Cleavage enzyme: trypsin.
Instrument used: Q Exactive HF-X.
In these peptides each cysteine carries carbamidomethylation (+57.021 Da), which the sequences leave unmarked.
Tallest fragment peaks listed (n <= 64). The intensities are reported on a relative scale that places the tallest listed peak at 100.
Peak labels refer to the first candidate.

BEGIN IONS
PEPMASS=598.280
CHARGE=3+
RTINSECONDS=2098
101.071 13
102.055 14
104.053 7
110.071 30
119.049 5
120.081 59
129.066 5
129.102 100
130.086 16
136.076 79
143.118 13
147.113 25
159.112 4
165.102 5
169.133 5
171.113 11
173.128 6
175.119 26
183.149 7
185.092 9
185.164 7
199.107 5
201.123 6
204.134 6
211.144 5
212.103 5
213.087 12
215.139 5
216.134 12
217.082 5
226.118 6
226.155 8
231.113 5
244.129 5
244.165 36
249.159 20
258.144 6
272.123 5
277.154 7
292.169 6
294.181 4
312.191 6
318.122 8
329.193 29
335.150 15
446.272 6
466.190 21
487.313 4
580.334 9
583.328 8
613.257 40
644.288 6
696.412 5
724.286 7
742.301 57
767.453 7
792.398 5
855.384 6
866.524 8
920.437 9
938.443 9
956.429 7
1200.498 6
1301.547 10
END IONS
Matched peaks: 175.119: y1, 335.150: y2, 466.190: y3, 613.257: y4, 742.301: y5, 855.384: y6, 956.429: y7, 1200.498: y9, 1301.547: y10, 277.154: b2, 938.443: b8, 318.122: y2-NH3, 724.286: y5-H2O, 920.437: b8-H2O, 249.159: a2, 215.139: TI internal, 216.134: SK internal, 217.082: DT internal, 102.055: E immonium, 104.053: M immonium, 120.081: F immonium, 136.076: Y immonium
Likeliest peptide: IYSKTEDTIEFMCR
Match confidence: 0.99
Chemical formula: C77H121N19O26S2; Intensity explained: 47%; Residues whose order the peaks leave open: I1-Y2, S3-K4, E6-D7